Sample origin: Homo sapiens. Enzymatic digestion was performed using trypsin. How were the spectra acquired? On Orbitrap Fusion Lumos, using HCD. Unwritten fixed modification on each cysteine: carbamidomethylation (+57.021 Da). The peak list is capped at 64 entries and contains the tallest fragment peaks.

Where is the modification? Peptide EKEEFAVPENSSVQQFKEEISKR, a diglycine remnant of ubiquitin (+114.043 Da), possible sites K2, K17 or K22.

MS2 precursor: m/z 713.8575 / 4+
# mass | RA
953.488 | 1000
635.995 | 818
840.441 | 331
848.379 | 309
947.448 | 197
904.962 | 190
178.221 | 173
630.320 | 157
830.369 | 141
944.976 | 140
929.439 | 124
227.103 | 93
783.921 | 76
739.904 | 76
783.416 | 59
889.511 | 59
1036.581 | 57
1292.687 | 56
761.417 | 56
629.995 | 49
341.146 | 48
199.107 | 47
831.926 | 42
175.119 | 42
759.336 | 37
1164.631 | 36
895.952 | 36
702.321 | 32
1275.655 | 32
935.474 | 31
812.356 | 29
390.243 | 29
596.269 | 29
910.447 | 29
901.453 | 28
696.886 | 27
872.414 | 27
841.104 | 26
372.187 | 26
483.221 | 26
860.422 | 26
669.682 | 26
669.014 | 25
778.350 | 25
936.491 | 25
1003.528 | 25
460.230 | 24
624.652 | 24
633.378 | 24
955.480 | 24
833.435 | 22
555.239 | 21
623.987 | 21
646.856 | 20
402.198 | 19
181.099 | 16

Judged by y16+++ at 635.995, b6+ at 848.379 and b7+ at 947.448, the fit is to K2 and not to K17. The evidence from y16+++ at 635.995, b6+ at 848.379 and b7+ at 947.448 fits K2 and not K22. Site = K2; peptide = EK[GG]EEFAVPENSSVQQFKEEISKR.

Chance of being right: 0.99
Fragment annotation:
175.119  y1+
390.243  y3+
761.417  y6+
889.511  y7+
1036.581  y8+
1164.631  y9+
1292.687  y10+
646.856  y10++
739.904  y12++
783.416  y13++
840.441  y14++
904.962  y15++
953.488  y16++
635.995  y16+++
669.014  y17+++
372.187  b2+
848.379  b6+
947.448  b7+
831.926  y14-NH3++
895.952  y15-H2O++
944.976  y16-NH3++
483.221  b3-H2O+
759.336  b5-H2O+
830.369  b6-H2O+
929.439  b7-H2O+
199.107  PE-CO internal
227.103  PE internal
341.146  PEN internal
402.198  SSVQ internal
783.921  y13++ 13C